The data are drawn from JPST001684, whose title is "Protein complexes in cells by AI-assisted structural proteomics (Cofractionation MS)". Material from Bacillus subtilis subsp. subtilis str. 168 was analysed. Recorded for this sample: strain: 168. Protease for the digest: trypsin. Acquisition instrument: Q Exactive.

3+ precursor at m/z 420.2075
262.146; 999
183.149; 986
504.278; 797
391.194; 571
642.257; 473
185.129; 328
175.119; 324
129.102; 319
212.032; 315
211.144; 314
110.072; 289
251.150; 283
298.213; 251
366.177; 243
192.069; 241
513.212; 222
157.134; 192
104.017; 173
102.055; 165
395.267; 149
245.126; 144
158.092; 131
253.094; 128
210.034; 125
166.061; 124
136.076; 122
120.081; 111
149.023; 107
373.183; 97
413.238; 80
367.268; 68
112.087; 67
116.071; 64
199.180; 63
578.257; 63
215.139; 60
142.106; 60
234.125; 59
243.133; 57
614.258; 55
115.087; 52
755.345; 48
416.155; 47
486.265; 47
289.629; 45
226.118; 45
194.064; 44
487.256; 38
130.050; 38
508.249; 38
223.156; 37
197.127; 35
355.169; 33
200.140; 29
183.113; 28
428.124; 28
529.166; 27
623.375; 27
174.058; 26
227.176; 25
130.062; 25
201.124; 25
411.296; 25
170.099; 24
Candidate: IHDM(ox)ELLESR
Assignment confidence: 99%
Chemical formula: C52H87N15O19S
Calculated mass: 1257.6023 Da
Mass error: -1.3 ppm
Explained intensity: 43%
Species: Bacillus subtilis
Neutral mass: 1257.601 Da
Annotated peaks: 175.119 y1 | 391.194 y3 | 504.278 y4 | 251.150 b2 | 366.177 b3 | 513.212 b4 | 642.257 b5 | 755.345 b6 | 158.092 y1-NH3 | 245.126 y2-NH3 | 373.183 y3-H2O | 486.265 y4-H2O | 487.256 y4-NH3 | 578.257 b5-CH4SO | 223.156 a2 | 614.258 a5 | 199.180 internal-LL-CO | 215.139 internal-EL-CO | 227.176 internal-LL | 243.133 internal-EL | 253.094 internal-HD | 102.055 Imm-E | 110.072 Imm-H | 112.087 Imm-R-NH3